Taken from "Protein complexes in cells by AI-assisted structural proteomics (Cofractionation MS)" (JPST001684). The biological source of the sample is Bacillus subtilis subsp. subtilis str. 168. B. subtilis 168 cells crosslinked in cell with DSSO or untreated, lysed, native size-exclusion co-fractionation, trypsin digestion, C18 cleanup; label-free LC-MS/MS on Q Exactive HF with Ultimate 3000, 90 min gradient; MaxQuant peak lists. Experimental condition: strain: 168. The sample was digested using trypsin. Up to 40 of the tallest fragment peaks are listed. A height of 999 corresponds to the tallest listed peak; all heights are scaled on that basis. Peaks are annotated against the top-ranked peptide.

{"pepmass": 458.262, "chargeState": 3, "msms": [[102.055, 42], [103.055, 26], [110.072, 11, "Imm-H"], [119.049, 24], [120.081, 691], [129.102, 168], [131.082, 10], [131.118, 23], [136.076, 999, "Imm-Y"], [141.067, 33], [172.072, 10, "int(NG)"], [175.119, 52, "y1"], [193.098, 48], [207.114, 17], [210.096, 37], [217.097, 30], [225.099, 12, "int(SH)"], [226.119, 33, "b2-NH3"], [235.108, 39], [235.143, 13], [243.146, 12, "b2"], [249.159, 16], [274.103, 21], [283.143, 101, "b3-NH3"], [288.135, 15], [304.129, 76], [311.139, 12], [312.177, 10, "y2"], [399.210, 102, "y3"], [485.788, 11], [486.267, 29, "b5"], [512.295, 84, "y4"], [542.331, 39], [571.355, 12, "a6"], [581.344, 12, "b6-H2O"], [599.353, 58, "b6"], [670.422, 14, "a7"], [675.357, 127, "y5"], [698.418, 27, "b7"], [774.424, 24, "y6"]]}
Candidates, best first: {"KNGVSIVYISHR": "99%"}
PTMs: none | Elemental formula: C61H101N19O17 | Calculated mass: 1371.7623 Da | Explained intensity: 55% | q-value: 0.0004 | Protein match: Ribose import ATP-binding protein RbsA (rbsA, P36947) | Protein positions: 187-198 | Organism: Bacillus subtilis | Neutral mass: 1371.764 Da | Order not fixed by the main ion series: K1-N2, G3-S5